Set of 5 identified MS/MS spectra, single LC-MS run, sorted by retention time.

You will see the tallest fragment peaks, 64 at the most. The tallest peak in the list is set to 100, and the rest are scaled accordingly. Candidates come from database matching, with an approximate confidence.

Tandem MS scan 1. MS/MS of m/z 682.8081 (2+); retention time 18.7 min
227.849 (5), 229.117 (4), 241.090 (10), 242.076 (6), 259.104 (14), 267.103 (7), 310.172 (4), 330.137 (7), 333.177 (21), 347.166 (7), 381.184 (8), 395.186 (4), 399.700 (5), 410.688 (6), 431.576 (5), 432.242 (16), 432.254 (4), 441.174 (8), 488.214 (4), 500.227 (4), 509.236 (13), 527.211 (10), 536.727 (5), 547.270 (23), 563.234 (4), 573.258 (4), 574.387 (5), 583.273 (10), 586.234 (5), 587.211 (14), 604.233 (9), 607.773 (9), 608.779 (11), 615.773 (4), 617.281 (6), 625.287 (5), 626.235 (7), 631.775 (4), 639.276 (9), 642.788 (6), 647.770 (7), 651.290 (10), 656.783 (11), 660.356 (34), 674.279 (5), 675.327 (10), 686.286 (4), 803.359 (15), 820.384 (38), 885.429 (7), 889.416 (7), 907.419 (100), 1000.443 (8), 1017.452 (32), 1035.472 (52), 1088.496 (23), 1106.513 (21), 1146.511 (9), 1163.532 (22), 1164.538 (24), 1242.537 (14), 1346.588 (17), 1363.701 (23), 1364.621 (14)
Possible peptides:
#1 NSGAQSC[Carbamidomethyl]LDVGEK - 99%
Peak identities:
229.117  int(LD)
241.090  b3-H2O
242.076  b3-NH3
259.104  b3
330.137  b4
333.177  y3
432.242  y4
441.174  b5-NH3
488.214  int(C[Carbamidomethyl]LDV)
509.236  y9-H2O++
547.270  y5
573.258  y11-H2O++
617.281  y12-NH3++
660.356  y6
803.359  y7-NH3
820.384  y7
889.416  y8-H2O
907.419  y8
1017.452  y9-H2O
1035.472  y9
1088.496  y10-H2O
1106.513  y10
1146.511  y11-NH3
1163.532  y11
1164.538  y11 isotope

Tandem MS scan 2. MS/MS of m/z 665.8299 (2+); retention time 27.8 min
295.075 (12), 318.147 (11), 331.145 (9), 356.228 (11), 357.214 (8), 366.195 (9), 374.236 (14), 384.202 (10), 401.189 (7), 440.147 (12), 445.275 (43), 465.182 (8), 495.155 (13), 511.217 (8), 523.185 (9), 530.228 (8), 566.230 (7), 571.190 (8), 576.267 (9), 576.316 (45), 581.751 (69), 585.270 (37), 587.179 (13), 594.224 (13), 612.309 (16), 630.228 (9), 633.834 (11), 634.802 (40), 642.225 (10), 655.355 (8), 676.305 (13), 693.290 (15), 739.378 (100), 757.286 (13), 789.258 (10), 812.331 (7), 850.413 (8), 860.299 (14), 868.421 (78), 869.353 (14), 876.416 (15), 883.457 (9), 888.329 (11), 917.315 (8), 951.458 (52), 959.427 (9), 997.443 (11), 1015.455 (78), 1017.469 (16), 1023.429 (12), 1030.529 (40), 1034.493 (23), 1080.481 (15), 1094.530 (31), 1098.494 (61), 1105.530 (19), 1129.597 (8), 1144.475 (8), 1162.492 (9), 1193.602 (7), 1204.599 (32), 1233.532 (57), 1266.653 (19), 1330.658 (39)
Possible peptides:
#1 HVFASLPQM[Oxidation]ER - 90%
Peak identities:
366.195  b3-H2O
384.202  b3
612.309  y5-CH4SO
633.834  precursor-CH4SO++
655.355  b6
676.305  y5
876.416  y7
883.457  y8-CH4SO
1030.529  y9-CH4SO
1094.530  y9
1129.597  y10-CH4SO
1193.602  y10
1330.658  precursor
Likely interfering peptide: VAM[Oxidation]M[Oxidation]EYMAQVK, 2+, precursor 666.80. Ions: b3 318.147, y4 445.275, b4 465.182, y5 576.316, b5 594.224, y6 739.378, b6 757.286, y7 868.421, b7 888.329, y8 1015.455, y9 1162.492, y10 1233.532

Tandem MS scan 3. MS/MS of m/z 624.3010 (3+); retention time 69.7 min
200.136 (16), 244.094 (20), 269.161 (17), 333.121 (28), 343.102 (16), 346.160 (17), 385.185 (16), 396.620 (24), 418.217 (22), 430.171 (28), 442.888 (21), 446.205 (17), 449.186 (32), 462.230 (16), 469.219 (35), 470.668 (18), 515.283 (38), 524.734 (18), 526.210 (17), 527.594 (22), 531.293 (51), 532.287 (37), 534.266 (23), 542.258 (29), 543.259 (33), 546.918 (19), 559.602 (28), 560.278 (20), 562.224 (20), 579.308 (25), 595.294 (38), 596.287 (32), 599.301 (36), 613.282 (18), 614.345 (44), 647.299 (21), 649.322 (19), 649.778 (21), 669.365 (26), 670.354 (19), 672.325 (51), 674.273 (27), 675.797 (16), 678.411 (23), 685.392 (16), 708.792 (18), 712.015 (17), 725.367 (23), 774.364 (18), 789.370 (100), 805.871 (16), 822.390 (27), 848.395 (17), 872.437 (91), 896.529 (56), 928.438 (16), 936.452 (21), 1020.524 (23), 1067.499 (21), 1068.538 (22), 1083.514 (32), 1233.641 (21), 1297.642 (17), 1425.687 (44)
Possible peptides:
#1 INSMQTIFFGHGPM[Oxidation]FK - 90%
Peak identities:
200.136  a2
333.121  int(NSM)
446.205  b4
449.186  int(GPM[Oxidation]F)
531.293  y5-CH4SO
542.258  y9++
595.294  y5
649.322  y11++
789.370  y7
822.390  y14++
872.437  y8-CH4SO
936.452  y8
1083.514  y9
1233.641  y11-CH4SO
1297.642  y11
1425.687  y12

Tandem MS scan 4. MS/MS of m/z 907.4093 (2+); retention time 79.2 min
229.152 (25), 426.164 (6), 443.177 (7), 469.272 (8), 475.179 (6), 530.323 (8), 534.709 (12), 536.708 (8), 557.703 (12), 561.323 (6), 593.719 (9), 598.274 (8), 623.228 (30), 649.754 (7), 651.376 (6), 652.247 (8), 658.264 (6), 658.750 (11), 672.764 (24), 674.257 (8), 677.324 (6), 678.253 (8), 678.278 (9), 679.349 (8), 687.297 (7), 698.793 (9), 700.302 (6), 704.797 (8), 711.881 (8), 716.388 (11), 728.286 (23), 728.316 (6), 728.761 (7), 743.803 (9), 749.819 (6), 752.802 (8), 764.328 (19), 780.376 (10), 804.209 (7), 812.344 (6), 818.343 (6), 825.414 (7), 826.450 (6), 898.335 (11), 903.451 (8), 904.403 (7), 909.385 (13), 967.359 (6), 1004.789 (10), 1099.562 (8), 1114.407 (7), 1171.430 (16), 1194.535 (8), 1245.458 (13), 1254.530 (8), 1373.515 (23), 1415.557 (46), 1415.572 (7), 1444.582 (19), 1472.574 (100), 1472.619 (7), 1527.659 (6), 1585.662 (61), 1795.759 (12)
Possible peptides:
#1 GEDHC[Carbamidomethyl]GIESEMVAGIPL - 90%
Peak identities:
229.152  y2
557.703  b10++
623.228  b11++
672.764  b12++
898.335  b8
967.359  b9-H2O
1114.407  b10
1245.458  b11
1415.557  b13
1444.582  a14
1472.574  b14
1585.662  b15

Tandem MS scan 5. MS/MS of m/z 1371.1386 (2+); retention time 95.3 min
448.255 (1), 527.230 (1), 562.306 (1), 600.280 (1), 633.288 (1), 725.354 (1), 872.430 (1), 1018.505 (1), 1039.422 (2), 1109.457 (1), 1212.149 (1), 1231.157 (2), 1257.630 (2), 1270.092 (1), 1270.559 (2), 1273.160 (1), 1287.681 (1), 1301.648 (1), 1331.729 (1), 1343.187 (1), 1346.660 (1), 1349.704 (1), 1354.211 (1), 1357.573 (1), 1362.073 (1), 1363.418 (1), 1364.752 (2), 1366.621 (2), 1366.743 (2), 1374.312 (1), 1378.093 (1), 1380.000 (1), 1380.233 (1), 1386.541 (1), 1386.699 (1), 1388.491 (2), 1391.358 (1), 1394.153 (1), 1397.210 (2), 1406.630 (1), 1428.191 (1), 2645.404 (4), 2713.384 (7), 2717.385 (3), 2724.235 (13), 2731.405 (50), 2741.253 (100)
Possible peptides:
#1 AC[Carbamidomethyl]IEYASENADFIGNTLFYNMIGK - 90%
Peak identities:
448.255  y4
562.306  y5
725.354  y6
872.430  y7
1109.457  b10
1257.630  y11
2741.253  precursor

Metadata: The enzyme used for digestion was trypsin. MS used: timsTOF Pro.